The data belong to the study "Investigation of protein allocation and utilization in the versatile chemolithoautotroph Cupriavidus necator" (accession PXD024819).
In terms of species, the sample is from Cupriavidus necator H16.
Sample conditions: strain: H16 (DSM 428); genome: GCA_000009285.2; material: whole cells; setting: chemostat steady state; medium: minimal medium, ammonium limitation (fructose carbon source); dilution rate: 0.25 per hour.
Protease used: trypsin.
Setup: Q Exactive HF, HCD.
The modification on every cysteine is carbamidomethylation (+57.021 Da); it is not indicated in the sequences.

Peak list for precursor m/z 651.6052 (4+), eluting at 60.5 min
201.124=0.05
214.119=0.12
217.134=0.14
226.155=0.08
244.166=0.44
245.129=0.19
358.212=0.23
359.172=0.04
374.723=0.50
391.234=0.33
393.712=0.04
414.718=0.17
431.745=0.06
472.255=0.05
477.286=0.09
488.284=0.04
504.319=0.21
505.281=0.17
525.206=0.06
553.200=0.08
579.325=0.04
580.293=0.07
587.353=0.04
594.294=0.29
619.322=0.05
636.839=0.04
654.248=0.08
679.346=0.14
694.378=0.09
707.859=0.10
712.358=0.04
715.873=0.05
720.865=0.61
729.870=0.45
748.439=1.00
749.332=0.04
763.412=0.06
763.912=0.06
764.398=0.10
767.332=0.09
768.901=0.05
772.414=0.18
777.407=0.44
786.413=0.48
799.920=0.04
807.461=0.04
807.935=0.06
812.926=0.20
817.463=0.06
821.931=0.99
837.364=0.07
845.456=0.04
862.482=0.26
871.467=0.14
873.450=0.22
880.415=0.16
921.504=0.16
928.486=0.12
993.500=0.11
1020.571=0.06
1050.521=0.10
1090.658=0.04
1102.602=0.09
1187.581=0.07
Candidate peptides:
#1 ADDNHTLILGHIGTLAVNPFIFPK (prob. 0.99)
Cleavages seen: 16 of 23 | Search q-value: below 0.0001 | From protein: Probable extra-cytoplasmic solute receptor (H16_B0512, Q0K3W5) | Neutral mass: 2602.392 Da | Residues the ladder does not order: A1-H5, I12-G13, P19-F20, P23-K24
Explained peaks: 214.119 internal-VN, 217.134 internal-PF-CO, 226.155 y2-H2O, 244.166 y2, 245.129 internal-PF, 358.212 internal-PFI, 359.172 internal-NPF, 374.723 y6++, 391.234 y3, 431.745 y7++, 472.255 internal-NPFI, 504.319 y4, 505.281 internal-PFIF, 525.206 a5, 553.200 b5, 594.294 b11++, 619.322 b18+++, 654.248 b6, 679.346 b13++, 720.865 b14-H2O++, 729.870 b14++, 748.439 y6, 767.332 b7, 777.407 b15-H2O++, 786.413 b15++, 812.926 b16-H2O++, 821.931 b16++, 845.456 y7-NH3, 862.482 y7, 871.467 b17++, 880.415 b8, 928.486 b18++, 993.500 b9, 1050.521 b10, 1187.581 b11